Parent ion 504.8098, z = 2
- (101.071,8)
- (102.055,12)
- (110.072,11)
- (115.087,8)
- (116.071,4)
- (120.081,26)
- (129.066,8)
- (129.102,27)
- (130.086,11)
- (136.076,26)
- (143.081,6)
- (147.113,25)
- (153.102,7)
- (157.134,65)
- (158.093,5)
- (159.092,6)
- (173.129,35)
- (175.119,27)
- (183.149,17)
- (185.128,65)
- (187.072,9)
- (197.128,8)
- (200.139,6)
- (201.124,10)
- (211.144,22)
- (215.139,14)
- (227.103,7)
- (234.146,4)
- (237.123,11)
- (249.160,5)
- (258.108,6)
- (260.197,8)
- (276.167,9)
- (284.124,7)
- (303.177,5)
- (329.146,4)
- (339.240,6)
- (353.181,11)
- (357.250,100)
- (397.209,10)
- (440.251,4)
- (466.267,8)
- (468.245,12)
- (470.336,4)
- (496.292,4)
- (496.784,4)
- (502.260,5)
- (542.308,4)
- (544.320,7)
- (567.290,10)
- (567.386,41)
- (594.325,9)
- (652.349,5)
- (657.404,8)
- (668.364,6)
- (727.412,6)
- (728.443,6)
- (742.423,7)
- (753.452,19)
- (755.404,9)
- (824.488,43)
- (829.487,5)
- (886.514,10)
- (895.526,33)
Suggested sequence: IAAGEPLPLK
Confidence: almost certain
Competing matches: none
Mods: none | Theoretical neutral mass: 1007.6015 Da | Precursor mass error: +3.5 ppm | Explained intensity: 62% | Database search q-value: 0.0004 | Protein: GM14617p (Mccc1, Q9V9T5) | Position in protein: 341-350 | Precursor neutral mass: 1007.605 Da | Stretches of unproven order: G4-E5
Peak labels:
- int. AG-CO, 101.071
- imm E, 102.055
- int. AA-CO, 115.087
- int. AG, 129.066
- y1-H2O, 129.102
- y1-NH3, 130.086
- int. AA, 143.081
- y1, 147.113
- a2, 157.134
- int. PL-CO, 183.149
- b2, 185.128
- int. GE, 187.072
- int. PL, 211.144
- int. EP, 227.103
- int. AGE, 258.108
- y2, 260.197
- int. GEP, 284.124
- int. AAGE, 329.146
- y3-H2O, 339.240
- y3, 357.250
- int. GEPL, 397.209
- y4, 470.336
- parent-NH3^2, 496.292
- y5, 567.386
- y7, 753.452
- y8, 824.488
- y9, 895.526

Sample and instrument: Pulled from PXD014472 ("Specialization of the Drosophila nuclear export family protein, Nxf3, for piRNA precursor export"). Source organism: Drosophila melanogaster. Sample conditions: strain: w1118; material: ovary; genotype: wild type (control); time: 3-5 days old; treatment: Nxf3 immunoprecipitation; extract: anti-Nxf3 immunoprecipitate, on-bead trypsin digest. Digestion protease: trypsin. Mass spectrometer: Q Exactive HF. Fragmentation method: HCD.